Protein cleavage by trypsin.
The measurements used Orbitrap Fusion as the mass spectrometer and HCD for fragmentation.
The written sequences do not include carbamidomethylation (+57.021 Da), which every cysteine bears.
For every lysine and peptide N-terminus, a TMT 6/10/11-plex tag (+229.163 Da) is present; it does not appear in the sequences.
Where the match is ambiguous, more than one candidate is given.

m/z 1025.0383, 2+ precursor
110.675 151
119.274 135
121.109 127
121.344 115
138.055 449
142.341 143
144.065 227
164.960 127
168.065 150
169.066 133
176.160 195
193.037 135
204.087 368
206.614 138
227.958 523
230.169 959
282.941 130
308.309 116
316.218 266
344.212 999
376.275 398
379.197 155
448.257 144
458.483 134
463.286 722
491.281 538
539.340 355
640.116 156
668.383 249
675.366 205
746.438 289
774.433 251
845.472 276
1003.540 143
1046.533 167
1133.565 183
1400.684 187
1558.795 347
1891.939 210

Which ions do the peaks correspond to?
y1+ = 376.275, y2+ = 539.340, y3+ = 668.383, y6+ = 1046.533, y7+ = 1133.565, y12+ = 1558.795, b1+ = 344.212, b2+ = 491.281, b4+ = 675.366, b5+ = 774.433, b6+ = 845.472, b8+ = 1003.540, a1+ = 316.218, a2+ = 463.286, a5+ = 746.438, intact tag = 230.169

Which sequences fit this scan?
NFPSVAASSYQEYK
How sure: confident, 99%
Alternative assignments: nothing close